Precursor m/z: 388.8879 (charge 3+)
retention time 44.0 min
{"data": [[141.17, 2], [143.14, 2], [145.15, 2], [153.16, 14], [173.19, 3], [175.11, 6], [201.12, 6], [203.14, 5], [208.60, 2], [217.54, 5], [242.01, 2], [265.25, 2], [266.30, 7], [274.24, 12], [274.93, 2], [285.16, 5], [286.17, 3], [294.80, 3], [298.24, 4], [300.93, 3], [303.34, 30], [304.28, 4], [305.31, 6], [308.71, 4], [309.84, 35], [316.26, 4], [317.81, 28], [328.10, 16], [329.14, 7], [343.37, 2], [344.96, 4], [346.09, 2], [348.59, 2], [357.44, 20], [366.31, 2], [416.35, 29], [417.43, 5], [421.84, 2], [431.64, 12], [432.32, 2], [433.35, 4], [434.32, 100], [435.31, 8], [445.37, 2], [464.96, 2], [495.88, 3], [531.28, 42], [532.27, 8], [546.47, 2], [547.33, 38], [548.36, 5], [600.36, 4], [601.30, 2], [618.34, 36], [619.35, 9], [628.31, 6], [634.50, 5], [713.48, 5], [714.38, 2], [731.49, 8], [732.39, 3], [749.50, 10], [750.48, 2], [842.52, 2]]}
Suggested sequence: [iTRAQ8plex]-ELSDLQR - 0.50; [iTRAQ8plex]-EISDIQR - 0.50
Leucine and isoleucine cannot be told apart here.
Precursor neutral mass: 1163.642 Da
Peaks accounted for, taking the likeliest candidate:
175.11 → y1
266.30 → y4++
274.24 → b2++
303.34 → y2
309.84 → y5++
317.81 → b3++
357.44 → y6-H2O++
416.35 → y3
417.43 → y3 isotope
431.64 → b5++
434.32 → b1
435.31 → b1 isotope
495.88 → b6++
531.28 → y4
532.27 → y4 isotope
547.33 → b2
548.36 → b2 isotope
618.34 → y5
619.35 → y5 isotope
634.50 → b3
731.49 → y6
732.39 → y6 isotope
749.50 → b4
750.48 → b4 isotope

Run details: This sample is of Rattus rattus origin. Experimental condition: material: INS-1E insulinoma cells; strain: INS-1E. Digested with trypsin. Spectra were recorded on LTQ Orbitrap Velos using CID fragmentation. Fragment tolerance: 0.5 m/z.